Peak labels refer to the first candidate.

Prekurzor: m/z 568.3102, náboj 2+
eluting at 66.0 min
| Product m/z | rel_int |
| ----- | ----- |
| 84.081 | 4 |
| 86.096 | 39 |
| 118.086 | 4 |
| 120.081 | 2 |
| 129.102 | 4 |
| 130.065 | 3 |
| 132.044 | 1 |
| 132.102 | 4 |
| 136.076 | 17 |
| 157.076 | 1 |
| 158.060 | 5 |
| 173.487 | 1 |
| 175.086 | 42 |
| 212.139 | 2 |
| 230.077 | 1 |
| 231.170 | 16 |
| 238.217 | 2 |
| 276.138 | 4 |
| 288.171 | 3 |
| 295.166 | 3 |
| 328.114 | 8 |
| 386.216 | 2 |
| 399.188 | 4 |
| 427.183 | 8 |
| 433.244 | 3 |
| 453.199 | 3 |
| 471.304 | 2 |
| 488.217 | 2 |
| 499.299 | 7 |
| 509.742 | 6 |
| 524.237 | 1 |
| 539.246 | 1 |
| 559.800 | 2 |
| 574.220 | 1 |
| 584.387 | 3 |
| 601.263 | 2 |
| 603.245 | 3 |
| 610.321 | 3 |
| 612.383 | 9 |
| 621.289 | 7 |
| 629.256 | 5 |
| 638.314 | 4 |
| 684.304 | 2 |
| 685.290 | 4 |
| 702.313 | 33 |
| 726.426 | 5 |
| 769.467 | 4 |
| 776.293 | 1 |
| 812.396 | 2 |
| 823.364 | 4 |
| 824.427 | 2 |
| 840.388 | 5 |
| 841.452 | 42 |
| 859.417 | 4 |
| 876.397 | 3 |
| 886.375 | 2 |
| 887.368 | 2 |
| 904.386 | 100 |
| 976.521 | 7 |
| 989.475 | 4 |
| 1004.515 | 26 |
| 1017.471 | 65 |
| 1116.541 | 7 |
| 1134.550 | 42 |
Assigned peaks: 132.102 y1, 295.166 y2, 524.237 y4, 386.216 b3, 499.299 b4, 612.383 b5, 726.426 b6, 841.452 b7, 1004.515 b8, 824.427 b7-NH3, 471.304 a4, 584.387 a5, 976.521 a8, 559.800 parent-NH3++, 86.096 imm L/I, 136.076 imm Y
Possible sequences:
- RQTIINDYI, probability 0.60
- RQTILNDYI, probability 0.35

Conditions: Organism: Homo sapiens. The experiment did not involve protease digestion of the sample. MS used: Orbitrap Fusion.